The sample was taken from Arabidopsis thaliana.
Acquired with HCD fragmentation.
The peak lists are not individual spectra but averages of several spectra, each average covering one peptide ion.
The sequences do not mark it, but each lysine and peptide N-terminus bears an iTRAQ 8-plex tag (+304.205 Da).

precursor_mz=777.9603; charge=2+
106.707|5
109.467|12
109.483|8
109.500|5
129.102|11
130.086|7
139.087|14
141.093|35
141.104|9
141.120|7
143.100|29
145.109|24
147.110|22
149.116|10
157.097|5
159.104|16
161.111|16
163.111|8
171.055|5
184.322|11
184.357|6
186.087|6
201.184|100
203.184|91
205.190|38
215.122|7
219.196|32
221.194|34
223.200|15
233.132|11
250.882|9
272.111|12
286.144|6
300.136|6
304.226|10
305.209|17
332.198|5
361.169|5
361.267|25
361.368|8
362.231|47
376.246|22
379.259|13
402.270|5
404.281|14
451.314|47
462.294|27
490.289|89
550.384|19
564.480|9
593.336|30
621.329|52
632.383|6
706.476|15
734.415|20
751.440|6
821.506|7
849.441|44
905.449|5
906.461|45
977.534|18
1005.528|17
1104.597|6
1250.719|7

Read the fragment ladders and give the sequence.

The precursor is at m/z 777.9603, its charge is 2+, and its neutral mass is 1553.906 Da.

y ions in order from the C-terminus, measured from water plus a proton (19.018):
y1 451.314: +432.296 = K(+304.21)
y2 550.384: +99.070 = V
y 706.476: +156.092 = a gap (could be R, or G + V, in either order)
y 821.506: +115.030 = D
Delta (MH+ - last y): 733.41 = a gap (residues unknown)

b ladder from the N-terminus, baseline proton = 1.007:
b1 362.231: +361.224 = G with the terminal +304.21
b2 490.289: +128.058 = Q
b3 621.329: +131.040 = M
b4 734.415: +113.086 = L/I
b5 849.441: +115.026 = D
b6 906.461: +57.020 = G
b7 1005.528: +99.067 = V
b8 1104.597: +99.069 = V
From the last b ion to the whole peptide (MH+, less water): 432.31 = K(+304.21)

matched_peptide = GQMLDGVVK; calculated_mass = 1553.906 Da. Telling L from I takes more than these masses.

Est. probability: 99%
Matched peaks: {"int. LDG": 286.144, "cleaved tag": 305.209, "b_1": 362.231, "y_1": 451.314, "a_2": 462.294, "b_2": 490.289, "y_2": 550.384, "a_3": 593.336, "b_3": 621.329, "y_4": 706.476, "b_4": 734.415, "y_5": 821.506, "b_5": 849.441, "b_6": 906.461, "a_7": 977.534, "b_7": 1005.528, "b_8": 1104.597}